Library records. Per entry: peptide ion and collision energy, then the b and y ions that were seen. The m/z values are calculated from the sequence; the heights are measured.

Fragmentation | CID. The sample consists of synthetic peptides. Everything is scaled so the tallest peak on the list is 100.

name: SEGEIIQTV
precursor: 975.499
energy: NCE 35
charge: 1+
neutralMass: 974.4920
peaks:
  - [347.193, 6, "y3+"]
  - [403.146, 6, "b4+"]
  - [460.277, 12, "y4+"]
  - [516.230, 28, "b5+"]
  - [573.361, 5, "y5+"]
  - [629.314, 75, "b6+"]
  - [702.403, 1, "y6+"]
  - [757.373, 76, "b7+"]
  - [759.425, 11, "y7+"]
  - [858.420, 100, "b8+"]

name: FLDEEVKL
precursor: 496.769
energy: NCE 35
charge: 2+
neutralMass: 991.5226
peaks:
  - [244.658, 3, "y4++"]
  - [260.197, 14, "y2+"]
  - [261.160, 29, "b2+"]
  - [359.265, 8, "y3+"]
  - [366.692, 5, "y6++"]
  - [376.187, 9, "b3+"]
  - [423.234, 5, "y7++"]
  - [431.221, 12, "b7++"]
  - [488.308, 20, "y4+"]
  - [505.229, 2, "b4+"]
  - [617.350, 10, "y5+"]
  - [634.272, 6, "b5+"]
  - [732.377, 100, "y6+"]
  - [733.340, 57, "b6+"]
  - [845.461, 7, "y7+"]
  - [861.435, 14, "b7+"]

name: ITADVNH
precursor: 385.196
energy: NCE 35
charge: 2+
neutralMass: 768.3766
peaks:
  - [215.139, 43, "b2+"]
  - [270.120, 2, "y2+"]
  - [278.130, 1, "y5++"]
  - [328.654, 3, "y6++"]
  - [369.188, 3, "y3+"]
  - [401.203, 2, "b4+"]
  - [484.215, 8, "y4+"]
  - [555.252, 100, "y5+"]
  - [656.300, 19, "y6+"]